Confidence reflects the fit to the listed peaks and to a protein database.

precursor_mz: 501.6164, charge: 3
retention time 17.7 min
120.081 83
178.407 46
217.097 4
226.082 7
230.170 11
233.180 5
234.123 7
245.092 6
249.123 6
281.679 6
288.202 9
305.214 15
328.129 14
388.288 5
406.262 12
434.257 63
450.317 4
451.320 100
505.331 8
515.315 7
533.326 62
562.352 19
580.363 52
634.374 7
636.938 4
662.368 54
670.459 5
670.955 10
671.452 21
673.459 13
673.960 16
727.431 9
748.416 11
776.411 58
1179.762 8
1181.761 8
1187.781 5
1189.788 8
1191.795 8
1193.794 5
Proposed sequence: (tmtpro)-EVENFEK(tmtpro)
Posterior probability: 0.99
Chemical formula: C55[13C]14H109N11[15N]4O21
Theoretical neutral mass: 1501.8274 Da
Error: +0.0 ppm
Cleavages seen: 6 of 6
Neutral mass: 1501.827 Da
Order taken from the database: none
Explained peaks:
F immonium: 120.081
y2-H2O(2+): 281.679
intact tag: 305.214
a1: 406.262
b1: 434.257
y1: 451.320
a2: 505.331
b2-H2O: 515.315
b2: 533.326
y2-H2O: 562.352
y2: 580.363
a3: 634.374
b3: 662.368
y3: 727.431
a4: 748.416
b4: 776.411

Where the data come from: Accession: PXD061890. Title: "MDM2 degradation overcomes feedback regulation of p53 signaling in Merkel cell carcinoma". Sample organism: Homo sapiens. The protein sample was treated with trypsin for digestion. Acquired on Orbitrap Fusion Lumos with HCD.